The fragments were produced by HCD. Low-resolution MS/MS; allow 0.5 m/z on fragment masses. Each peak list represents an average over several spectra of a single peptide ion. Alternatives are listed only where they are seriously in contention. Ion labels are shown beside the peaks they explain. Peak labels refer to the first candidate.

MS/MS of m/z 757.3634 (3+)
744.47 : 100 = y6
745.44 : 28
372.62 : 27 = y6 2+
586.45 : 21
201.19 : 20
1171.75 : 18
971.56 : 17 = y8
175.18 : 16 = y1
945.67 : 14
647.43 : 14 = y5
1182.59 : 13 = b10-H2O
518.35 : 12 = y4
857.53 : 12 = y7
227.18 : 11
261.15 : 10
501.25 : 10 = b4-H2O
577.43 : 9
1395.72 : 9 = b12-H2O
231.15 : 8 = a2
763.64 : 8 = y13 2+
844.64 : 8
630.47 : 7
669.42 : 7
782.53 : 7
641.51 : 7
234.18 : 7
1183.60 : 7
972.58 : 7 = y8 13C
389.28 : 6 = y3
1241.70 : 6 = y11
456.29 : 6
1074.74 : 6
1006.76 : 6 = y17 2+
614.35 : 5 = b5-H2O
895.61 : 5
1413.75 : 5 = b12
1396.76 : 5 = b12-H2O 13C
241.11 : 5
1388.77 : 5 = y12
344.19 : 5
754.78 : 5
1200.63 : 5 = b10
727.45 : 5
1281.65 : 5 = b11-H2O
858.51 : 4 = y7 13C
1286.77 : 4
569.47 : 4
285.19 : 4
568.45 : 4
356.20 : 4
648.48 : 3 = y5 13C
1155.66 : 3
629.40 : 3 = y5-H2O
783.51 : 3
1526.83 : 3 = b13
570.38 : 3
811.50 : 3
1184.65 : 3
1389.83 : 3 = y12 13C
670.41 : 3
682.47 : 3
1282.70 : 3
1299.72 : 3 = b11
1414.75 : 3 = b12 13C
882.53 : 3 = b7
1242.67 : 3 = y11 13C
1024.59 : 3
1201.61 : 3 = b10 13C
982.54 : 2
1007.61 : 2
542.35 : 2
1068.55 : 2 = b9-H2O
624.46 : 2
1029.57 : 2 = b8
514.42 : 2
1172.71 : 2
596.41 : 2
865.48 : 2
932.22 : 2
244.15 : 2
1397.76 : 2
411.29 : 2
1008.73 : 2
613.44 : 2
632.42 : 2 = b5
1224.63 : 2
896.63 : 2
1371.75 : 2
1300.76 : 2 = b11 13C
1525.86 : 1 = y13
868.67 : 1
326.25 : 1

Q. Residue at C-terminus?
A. Residue: arginine (R).

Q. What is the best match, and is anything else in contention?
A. EEMELIHFGNVNLPEEVDR
Confidence in the match: 0.99